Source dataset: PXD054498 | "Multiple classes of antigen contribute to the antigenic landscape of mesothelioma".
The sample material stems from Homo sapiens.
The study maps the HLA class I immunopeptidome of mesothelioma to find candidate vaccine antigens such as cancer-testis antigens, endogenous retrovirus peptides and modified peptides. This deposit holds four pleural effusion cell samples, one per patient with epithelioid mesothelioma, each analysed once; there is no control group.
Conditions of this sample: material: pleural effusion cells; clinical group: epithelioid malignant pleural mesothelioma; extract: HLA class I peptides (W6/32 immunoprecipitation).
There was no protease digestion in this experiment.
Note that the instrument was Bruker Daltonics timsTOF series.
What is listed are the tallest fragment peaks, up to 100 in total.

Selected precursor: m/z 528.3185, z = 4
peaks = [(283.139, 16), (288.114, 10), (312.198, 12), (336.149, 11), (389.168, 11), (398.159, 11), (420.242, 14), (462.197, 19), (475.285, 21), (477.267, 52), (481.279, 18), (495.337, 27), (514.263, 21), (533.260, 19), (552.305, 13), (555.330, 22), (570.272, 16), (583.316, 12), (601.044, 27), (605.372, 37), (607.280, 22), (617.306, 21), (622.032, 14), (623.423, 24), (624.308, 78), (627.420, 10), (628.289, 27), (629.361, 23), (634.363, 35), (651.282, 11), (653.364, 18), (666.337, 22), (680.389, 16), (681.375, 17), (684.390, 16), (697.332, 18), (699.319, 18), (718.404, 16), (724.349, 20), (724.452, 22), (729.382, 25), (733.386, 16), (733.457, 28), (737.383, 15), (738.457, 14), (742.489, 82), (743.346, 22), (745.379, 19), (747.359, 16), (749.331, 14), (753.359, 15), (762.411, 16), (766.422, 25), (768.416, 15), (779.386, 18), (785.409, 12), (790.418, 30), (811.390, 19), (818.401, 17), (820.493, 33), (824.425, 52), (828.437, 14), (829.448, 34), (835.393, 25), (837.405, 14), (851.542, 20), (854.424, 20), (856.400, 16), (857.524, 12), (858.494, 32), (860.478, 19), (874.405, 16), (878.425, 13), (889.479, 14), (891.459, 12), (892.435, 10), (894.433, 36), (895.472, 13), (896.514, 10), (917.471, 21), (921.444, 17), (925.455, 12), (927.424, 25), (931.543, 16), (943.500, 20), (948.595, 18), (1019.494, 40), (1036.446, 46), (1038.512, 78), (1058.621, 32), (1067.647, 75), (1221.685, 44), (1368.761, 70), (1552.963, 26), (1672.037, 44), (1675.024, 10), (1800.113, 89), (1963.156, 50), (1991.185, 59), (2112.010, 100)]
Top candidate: FYKGKKYKPLDLRPKKT
ID confidence: probable
Competing matches: none
Chemical formula: C101H164N26O23
Theoretical neutral mass: 2109.2463 Da
Precursor error: -0.6 ppm
Share of listed intensity explained: 19%
Source protein: Large ribosomal subunit protein uL29 (RPL35, P42766)
Position in protein: 72-88
Measured neutral mass: 2109.245 Da
Order taken from the database: G4-K8, P9-L10, L12-K16
Ions assigned: y15 = 1800.11, y6 = 742.49, y9 = 1067.65, b11 = 1368.76, b16 = 1991.19, y16 = 1963.16, y14 = 1672.04, a2 = 283.14, y7 = 857.52